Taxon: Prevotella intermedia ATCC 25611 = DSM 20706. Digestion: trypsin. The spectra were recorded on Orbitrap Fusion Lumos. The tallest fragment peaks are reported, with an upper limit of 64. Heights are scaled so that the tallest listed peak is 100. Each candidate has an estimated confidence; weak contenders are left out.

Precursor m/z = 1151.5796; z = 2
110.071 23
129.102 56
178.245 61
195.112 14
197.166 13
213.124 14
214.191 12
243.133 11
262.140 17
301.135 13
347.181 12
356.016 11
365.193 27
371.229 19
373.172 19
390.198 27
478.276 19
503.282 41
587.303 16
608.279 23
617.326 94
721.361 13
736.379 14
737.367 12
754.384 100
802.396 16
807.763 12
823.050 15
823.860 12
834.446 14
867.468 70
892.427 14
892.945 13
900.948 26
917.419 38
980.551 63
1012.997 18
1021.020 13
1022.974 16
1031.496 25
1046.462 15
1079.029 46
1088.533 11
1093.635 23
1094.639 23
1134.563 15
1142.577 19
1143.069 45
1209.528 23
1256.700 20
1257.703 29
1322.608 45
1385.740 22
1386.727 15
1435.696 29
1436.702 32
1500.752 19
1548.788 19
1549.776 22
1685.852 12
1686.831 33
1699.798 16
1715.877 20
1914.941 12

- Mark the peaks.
  * 262.140 = y2
* 390.198 = y3
* 503.282 = y4
* 617.326 = y5
* 754.384 = y6
* 867.468 = y7
* 980.551 = y8
* 1093.635 = y9
* 1256.700 = y10
* 1385.740 = y11
* 371.229 = b3
* 587.303 = b5
* 802.396 = b7
* 917.419 = b8
* 1046.462 = b9
* 1209.528 = b10
* 1322.608 = b11
* 1435.696 = b12
* 1548.788 = b13
* 1685.852 = b14
* 1021.020 = b17^2
* 129.102 = y1-H2O
* 373.172 = y3-NH3
* 736.379 = y6-H2O
* 1079.029 = y18-NH3^2
* 214.191 = a2
* 1142.577 = precursor-H2O^2
* 1143.069 = precursor-NH3^2
* 243.133 = internal-IE
* 365.193 = internal-LHN
* 478.276 = internal-ILHN
* 110.071 = imm. H
* 1094.639 = y9 iso1
* 1257.703 = y10 iso1
* 1436.702 = b12 iso1

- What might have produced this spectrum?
  * KIESENTDEYIILHNIQDK	99%

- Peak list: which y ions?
  y2, y3, y4, y5, y6, y7, y8, y9, y10 and y11.

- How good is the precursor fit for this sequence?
  The error is -1.8 ppm, given a calculated m/z of 1151.5817.

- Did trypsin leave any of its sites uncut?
  No cut occurred after K1, so the count is 1.

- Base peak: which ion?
  You are looking at y6 at m/z 754.384, which corresponds to the last 6 residues (HNIQDK), charge 1+.